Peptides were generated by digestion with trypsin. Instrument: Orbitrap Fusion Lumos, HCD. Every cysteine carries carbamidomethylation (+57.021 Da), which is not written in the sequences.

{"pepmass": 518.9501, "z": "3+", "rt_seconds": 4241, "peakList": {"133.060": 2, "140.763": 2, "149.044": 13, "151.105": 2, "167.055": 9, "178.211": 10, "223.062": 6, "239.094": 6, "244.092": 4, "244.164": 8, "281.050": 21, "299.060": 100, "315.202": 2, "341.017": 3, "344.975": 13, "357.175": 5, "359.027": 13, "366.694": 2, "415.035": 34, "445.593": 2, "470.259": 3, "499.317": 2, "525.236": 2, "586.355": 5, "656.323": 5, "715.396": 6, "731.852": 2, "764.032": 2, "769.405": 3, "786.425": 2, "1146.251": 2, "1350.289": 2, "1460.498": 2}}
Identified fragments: 244.092 -> b2; 244.164 -> y2; 315.202 -> y3; 357.175 -> b3; 470.259 -> b4; 499.317 -> y5; 586.355 -> y6; 656.323 -> b6; 715.396 -> y7; 769.405 -> b7; 786.425 -> y8
Peptide call: DQLIADIAESIAAPK, 0.90
Formula: C68H115N17O24 | Intensity explained: 15% | Precursor neutral mass: 1553.828 Da | Residues whose order the peaks leave open: D1-Q2, A5-D6, I11-A12, P14-K15